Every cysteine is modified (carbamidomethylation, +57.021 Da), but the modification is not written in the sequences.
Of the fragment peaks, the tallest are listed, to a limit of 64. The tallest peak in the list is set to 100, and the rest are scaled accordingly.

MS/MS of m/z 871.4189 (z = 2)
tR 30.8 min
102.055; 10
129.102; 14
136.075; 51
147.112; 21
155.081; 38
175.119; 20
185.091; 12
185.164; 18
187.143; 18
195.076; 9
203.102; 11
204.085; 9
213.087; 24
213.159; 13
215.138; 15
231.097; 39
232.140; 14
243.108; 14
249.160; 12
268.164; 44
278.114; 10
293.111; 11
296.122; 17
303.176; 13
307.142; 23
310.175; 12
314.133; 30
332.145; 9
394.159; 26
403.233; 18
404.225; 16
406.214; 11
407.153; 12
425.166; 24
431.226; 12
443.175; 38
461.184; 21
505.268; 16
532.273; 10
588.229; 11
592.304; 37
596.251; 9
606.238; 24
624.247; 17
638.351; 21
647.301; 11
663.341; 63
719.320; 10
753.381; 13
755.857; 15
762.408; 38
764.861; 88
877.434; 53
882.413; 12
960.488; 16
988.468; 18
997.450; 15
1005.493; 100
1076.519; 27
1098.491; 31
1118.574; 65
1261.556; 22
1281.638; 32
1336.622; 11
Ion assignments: 175.119 = y1 +R, 232.140 = y2 +G, 303.176 = y3 +A, 404.225 = y4 +T, 505.268 = y5 +T, 592.304 = y6 +S, 663.341 = y7 +A, 762.408 = y8 +V, 877.434 = y9 +D, 1005.493 = y10 +Q, 1118.574 = y11 +I, 1281.638 = y12 +Y, 231.097 = b2 +ET, 332.145 = b3 +T, 461.184 = b4 +E, 624.247 = b5 +Y, 988.468 = y10-NH3, 213.087 = b2-H2O, 314.133 = b3-H2O, 443.175 = b4-H2O, 606.238 = b5-H2O, 719.320 = b6-H2O, 102.055 = a1, 203.102 = a2, 596.251 = a5, 293.111 = internal EY, 394.159 = internal TEY, 136.075 = immonium Y
Match: ETTEYIQDVASTTAGR
Probability correct: 99%
Alternatives: none in contention
Modified residues: none
Calculated monoisotopic mass: 1740.8166 Da
Precursor mass error: +3.8 ppm
Explained intensity: 55%
Bond coverage: 14 of 15
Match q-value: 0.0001
Neutral mass: 1740.823 Da

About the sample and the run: The biological material was derived from Arabidopsis thaliana. Experimental condition: material: anthers; time: flower stage 12-15; genotype: QQS overexpression (35S:QQS-Flag); extract: anti-FLAG immunoprecipitation. Enzyme used for proteolysis: trypsin. Instrument: LTQ; fragmentation: HCD.